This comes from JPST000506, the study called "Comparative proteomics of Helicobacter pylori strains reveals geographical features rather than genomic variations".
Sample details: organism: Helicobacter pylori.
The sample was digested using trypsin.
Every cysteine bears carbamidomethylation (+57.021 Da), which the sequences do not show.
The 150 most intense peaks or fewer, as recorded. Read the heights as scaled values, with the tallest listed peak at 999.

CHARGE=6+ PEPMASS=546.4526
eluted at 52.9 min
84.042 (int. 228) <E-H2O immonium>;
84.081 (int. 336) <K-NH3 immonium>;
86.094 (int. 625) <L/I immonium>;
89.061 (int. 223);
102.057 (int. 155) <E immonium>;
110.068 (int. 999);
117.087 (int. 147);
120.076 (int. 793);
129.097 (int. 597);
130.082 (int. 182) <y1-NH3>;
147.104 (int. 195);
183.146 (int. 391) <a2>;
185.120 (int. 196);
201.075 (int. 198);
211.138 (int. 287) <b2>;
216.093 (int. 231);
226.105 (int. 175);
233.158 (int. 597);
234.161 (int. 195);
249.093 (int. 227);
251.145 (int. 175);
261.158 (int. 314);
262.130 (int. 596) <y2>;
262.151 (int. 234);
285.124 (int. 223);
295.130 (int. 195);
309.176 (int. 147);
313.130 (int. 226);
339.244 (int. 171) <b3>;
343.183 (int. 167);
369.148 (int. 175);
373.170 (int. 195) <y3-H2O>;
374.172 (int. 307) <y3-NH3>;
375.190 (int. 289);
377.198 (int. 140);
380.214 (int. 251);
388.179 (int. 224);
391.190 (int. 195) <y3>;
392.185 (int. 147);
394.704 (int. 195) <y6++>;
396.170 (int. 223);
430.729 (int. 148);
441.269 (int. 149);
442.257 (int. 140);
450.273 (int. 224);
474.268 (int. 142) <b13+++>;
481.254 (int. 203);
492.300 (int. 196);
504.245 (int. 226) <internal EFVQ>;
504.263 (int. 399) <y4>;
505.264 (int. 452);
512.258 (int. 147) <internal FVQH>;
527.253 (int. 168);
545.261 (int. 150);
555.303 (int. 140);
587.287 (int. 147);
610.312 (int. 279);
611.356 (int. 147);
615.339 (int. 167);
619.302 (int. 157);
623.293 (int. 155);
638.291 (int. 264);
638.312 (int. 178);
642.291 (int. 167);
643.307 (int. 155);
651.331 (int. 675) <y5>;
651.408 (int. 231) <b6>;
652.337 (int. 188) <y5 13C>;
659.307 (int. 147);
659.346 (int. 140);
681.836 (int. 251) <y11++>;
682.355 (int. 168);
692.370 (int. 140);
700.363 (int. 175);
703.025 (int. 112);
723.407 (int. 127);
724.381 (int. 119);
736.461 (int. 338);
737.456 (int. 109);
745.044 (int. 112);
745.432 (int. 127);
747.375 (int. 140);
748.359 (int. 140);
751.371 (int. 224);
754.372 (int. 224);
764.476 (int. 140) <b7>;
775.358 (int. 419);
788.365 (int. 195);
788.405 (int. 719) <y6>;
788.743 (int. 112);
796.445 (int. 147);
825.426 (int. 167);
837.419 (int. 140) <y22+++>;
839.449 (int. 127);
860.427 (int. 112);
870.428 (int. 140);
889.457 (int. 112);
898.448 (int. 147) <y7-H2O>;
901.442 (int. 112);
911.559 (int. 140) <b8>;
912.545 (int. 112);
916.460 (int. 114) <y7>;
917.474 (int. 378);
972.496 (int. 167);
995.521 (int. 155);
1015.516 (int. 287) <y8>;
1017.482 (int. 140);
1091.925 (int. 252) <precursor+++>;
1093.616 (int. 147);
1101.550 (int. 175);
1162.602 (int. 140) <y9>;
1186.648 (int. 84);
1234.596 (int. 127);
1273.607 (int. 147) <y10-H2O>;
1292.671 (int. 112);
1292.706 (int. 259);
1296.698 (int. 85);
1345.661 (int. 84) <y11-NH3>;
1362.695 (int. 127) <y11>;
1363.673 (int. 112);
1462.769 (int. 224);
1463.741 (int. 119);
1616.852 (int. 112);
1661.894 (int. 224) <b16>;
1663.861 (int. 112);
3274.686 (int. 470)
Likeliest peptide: PLKPSQIFIGSDHAGLHLAEFVQHFLEDK - confident, 99%
Precursor error: -8.0 ppm
Intensity explained: 32%
Observed mass: 3272.672 Da